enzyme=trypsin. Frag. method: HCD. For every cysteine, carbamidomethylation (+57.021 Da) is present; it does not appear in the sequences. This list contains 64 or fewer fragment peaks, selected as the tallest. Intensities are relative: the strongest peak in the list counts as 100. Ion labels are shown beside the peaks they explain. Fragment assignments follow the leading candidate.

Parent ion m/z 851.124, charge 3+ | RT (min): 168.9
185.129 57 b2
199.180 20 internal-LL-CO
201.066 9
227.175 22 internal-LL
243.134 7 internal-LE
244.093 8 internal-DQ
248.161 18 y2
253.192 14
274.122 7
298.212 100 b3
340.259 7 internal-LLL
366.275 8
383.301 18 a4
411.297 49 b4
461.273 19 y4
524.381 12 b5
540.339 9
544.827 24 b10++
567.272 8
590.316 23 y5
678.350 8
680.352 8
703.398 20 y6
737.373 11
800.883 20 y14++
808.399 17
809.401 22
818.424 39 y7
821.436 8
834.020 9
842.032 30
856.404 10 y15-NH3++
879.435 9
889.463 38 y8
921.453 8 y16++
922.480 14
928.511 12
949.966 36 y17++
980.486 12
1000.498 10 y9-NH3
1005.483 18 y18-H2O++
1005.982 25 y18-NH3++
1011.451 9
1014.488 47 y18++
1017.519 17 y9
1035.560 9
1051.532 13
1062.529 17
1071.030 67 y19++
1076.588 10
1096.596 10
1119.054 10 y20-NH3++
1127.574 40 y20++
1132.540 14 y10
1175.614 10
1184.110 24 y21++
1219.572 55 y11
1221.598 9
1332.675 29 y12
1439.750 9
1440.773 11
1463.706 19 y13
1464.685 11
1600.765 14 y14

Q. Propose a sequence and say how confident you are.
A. ALLLLEGLQHMLSDQADIENVTK [99%]

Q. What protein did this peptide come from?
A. Serine/threonine-protein kinase ULK1 (ULK1, O75385), residues 1010 to 1032.